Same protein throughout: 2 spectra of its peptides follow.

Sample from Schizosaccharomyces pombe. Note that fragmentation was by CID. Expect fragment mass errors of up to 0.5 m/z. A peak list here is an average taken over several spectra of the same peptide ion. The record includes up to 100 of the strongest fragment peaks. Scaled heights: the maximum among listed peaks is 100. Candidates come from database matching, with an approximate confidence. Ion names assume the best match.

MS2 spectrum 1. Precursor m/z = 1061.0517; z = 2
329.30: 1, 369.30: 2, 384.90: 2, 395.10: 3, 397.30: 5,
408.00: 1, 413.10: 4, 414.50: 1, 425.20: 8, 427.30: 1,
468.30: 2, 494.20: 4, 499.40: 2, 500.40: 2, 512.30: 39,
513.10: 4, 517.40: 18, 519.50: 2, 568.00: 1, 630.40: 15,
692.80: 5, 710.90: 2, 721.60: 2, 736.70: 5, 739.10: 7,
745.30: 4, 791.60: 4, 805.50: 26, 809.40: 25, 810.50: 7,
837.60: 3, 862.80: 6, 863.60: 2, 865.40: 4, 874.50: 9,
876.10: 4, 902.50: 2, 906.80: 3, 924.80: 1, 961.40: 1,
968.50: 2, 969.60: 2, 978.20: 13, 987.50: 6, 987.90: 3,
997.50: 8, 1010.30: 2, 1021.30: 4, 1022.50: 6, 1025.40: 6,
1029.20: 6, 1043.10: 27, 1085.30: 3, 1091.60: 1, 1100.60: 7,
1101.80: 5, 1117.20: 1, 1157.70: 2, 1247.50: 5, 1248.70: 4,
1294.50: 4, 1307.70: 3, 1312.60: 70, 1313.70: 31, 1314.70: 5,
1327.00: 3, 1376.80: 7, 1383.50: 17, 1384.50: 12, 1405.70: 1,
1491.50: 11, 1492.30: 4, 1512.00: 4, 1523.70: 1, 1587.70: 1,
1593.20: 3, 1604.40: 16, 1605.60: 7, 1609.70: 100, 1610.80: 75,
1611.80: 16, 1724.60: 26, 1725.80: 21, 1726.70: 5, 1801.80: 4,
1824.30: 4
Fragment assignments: {"1609.70": "y15", "1610.80": "y15 13C", "1312.60": "y12", "512.30": "b5", "1313.70": "y12 13C", "805.50": "y15²⁺", "1724.60": "y16", "809.40": "b8", "517.40": "y5", "1383.50": "y13", "630.40": "y6", "1384.50": "y13 13C", "1491.50": "b14", "874.50": "y8", "1100.60": "y10", "1376.80": "b13", "810.50": "b8 13C", "987.50": "y9", "1247.50": "b12", "397.30": "b4", "494.20": "b5-H2O", "1021.30": "b10", "745.30": "y7", "1492.30": "b14 13C", "1248.70": "b12 13C", "369.30": "a4"}
Suggested sequence: SPIVDPEAPDLLEDLPVSSK
Certainty: confident

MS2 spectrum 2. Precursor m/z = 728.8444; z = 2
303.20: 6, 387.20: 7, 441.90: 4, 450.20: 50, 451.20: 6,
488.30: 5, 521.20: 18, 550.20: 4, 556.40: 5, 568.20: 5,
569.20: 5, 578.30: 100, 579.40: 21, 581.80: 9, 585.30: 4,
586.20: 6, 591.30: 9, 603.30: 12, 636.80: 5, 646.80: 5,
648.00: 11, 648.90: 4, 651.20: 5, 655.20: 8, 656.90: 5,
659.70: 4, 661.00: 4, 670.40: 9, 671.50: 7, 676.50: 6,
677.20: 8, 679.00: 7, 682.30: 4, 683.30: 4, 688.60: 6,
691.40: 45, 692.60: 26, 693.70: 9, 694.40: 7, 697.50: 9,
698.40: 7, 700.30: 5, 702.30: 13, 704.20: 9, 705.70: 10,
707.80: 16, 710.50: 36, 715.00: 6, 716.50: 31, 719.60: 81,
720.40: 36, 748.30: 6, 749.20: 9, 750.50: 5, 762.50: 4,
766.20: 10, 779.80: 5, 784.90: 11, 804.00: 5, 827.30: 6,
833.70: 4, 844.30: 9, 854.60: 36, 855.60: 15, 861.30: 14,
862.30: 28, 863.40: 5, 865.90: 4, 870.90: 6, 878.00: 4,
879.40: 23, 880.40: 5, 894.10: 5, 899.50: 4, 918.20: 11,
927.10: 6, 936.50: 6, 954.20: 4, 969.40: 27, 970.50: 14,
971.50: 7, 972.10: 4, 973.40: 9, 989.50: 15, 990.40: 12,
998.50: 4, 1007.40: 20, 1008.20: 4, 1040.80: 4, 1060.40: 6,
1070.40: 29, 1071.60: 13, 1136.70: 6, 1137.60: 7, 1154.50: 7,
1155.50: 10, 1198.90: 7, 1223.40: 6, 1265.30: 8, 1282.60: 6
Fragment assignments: {"578.30": "y5", "719.60": "precursor-H2O²⁺", "450.20": "y3", "691.40": "y6", "854.60": "y7", "1070.40": "y9", "862.30": "b8-NH3", "969.40": "y8", "692.60": "y6 13C", "879.40": "b8", "579.40": "y5 13C", "1007.40": "b10", "521.20": "y4", "989.50": "b10-H2O", "855.60": "y7 13C", "970.50": "y8 13C", "861.30": "b8-H2O", "1071.60": "y9 13C", "603.30": "b6", "766.20": "b7", "749.20": "b7-NH3", "1154.50": "b11", "387.20": "b4", "451.20": "y3 13C", "748.30": "b7-H2O", "936.50": "b9", "586.20": "b6-NH3", "1282.60": "b12", "303.20": "y2", "863.40": "b8-NH3 13C", "488.30": "b5", "880.40": "b8 13C", "585.30": "b6-H2O"}
Suggested sequence: SGNQTDYLGAFQR
Certainty: confident

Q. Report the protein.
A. Multisubstrate pseudouridine synthase 7 (pus7, O74343).

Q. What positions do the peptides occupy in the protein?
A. SGNQTDYLGAFQR (442-454), SPIVDPEAPDLLEDLPVSSK (505-524).

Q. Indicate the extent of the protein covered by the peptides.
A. The covered part amounts to 33 of 680 residues (5%).